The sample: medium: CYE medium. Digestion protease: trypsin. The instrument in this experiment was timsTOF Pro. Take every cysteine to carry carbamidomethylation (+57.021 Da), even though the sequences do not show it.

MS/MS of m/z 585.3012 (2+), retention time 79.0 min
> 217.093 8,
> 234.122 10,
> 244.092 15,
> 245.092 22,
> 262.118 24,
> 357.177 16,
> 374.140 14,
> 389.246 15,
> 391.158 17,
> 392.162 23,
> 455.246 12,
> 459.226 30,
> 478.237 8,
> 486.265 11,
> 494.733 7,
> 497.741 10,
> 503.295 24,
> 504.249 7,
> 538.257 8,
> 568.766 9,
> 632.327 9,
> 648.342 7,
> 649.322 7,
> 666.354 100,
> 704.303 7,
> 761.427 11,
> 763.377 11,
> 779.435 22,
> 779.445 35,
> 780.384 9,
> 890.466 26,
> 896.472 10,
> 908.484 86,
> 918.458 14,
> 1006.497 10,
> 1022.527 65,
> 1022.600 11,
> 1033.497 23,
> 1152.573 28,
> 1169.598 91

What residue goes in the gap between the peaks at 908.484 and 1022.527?
Observed 114.043, residue mass 114.043, matched to asparagine (N).

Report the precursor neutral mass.
By the relation M = (m/z − 1.00728) × 2, M is 1168.588 Da.

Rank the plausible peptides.
FNELYNGGKK - 0.99

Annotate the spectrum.
y4 389.246; y5 +N 503.295; y6 +Y 666.354; y7 +L 779.445; y8 +E 908.484; y9 +N 1022.527; b2 +FN 262.118; b3 +E 391.158; b4 +L 504.249; y5-NH3 486.265; y6-NH3 649.322; y8-H2O 890.466; b2-NH3 245.092; b3-NH3 374.140; a2 234.122; p 1169.598; int. NE 244.092; int. NEL 357.177

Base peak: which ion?
The peak at m/z 666.354 belongs to y6, i.e. the last 6 residues (YNGGKK), charge 1+.

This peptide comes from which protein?
Large ribosomal subunit protein bL17 (rplQ, A5FN14), residues 118 to 127.